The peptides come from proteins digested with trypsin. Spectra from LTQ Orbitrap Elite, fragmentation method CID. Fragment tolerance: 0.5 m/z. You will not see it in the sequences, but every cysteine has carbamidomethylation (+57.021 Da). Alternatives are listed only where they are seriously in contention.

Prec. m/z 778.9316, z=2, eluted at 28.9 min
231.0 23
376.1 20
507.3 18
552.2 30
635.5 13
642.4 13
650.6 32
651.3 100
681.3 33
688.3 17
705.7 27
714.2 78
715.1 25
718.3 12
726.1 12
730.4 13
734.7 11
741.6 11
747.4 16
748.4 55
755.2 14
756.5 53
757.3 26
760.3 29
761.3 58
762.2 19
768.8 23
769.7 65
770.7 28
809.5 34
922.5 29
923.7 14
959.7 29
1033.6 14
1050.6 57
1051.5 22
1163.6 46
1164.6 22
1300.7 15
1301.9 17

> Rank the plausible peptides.
#1 AGKHLQLKETFER (0.99)

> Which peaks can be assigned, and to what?
376.1: b4-H2O
507.3: b5
552.2: y4
635.5: b6
651.3: y10^2+
681.3: y5
730.4: b7-H2O
748.4: b7
769.7: precursor-H2O^2+
809.5: y6
922.5: y7
923.7: y7 13C
1033.6: y8-NH3
1050.6: y8
1051.5: y8 13C
1163.6: y9
1164.6: y9 13C
1300.7: y10

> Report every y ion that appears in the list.
y4, y5, y6, y7, y8, y9 and y10.